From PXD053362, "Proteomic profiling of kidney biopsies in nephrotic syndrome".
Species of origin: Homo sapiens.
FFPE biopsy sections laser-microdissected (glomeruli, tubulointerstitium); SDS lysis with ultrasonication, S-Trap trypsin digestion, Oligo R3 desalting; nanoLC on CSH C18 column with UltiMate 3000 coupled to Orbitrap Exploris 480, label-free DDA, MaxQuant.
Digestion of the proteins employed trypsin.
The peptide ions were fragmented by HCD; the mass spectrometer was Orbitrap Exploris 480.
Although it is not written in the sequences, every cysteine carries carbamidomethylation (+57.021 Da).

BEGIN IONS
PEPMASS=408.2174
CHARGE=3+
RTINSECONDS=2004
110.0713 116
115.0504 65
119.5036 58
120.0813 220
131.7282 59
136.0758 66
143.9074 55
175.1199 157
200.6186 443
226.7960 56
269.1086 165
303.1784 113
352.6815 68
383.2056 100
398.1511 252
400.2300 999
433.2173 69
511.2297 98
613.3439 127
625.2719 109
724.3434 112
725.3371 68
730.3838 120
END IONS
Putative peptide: MHELVGGVPQR
ID confidence: firm, 99%
Alternatives: none
Modified residues: none | Chemical formula: C52H87N17O15S | Error: +1.3 ppm | Explained intensity: 74% | Backbone bonds with an ion: 8 of 10 | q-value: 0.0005 | Precursor neutral mass: 1221.630 Da | Order not shown by the fragments: M1-H2
Matched peaks: 110.0713 is immonium H | 115.0504 is int(GG) | 175.1199 is y1 | 200.6186 is y3++ | 269.1086 is b2 | 303.1784 is y2 | 383.2056 is y3-NH3 | 398.1511 is b3 | 400.2300 is y3 | 511.2297 is b4 | 613.3439 is y6 | 724.3434 is b7